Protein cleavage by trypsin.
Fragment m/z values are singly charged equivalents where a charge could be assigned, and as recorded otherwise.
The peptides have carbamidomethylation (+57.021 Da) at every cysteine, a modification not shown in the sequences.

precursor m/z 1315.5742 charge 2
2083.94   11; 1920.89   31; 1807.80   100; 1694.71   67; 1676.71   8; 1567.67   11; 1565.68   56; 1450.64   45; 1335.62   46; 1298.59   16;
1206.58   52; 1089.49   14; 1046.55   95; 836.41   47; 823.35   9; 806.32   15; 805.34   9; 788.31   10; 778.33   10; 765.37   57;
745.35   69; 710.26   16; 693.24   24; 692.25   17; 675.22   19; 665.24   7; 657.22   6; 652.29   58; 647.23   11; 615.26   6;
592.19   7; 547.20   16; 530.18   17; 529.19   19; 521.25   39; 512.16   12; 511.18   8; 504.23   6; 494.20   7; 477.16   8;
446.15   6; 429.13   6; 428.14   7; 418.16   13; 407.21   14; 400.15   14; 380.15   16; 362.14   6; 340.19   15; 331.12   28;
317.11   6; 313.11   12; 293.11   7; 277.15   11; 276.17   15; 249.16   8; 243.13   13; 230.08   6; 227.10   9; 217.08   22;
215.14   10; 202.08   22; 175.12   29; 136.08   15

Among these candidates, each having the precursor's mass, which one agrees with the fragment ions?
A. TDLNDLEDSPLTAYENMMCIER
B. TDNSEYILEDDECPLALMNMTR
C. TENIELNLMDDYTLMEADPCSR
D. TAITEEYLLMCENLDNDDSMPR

TDNSEYILEDDECPLALMNMTR (B).

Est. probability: 99%
Assignments:
- immonium Y, 136.08
- y(1), 175.12
- internal NS, 202.08
- internal LE-CO, 215.14
- b(2), 217.08
- internal DN, 230.08
- internal LE, 243.13
- internal YI-CO, 249.16
- y(2), 276.17
- internal YI, 277.15
- internal EY, 293.11
- b(3)-H2O, 313.11
- internal DNS, 317.11
- b(3), 331.12
- internal SEY-H2O, 362.14
- internal SEY, 380.15
- b(4)-H2O, 400.15
- y(3), 407.21
- b(4), 418.16
- internal DNSE, 446.15
- y(4)-NH3, 504.23
- y(4), 521.25
- b(5)-H2O, 529.19
- b(5)-NH3, 530.18
- b(5), 547.20
- y(5), 652.29
- b(6)-H2O, 692.25
- b(6)-NH3, 693.24
- b(6), 710.26
- y(6), 765.37
- b(7)-H2O, 805.34
- b(7)-NH3, 806.32
- b(7), 823.35
- y(7), 836.41
- y(9), 1046.55
- y(10), 1206.58
- y(11), 1335.62
- y(12), 1450.64
- y(13), 1565.68
- y(14)-H2O, 1676.71
- y(14), 1694.71
- y(15), 1807.80
- y(16), 1920.89
- y(17), 2083.94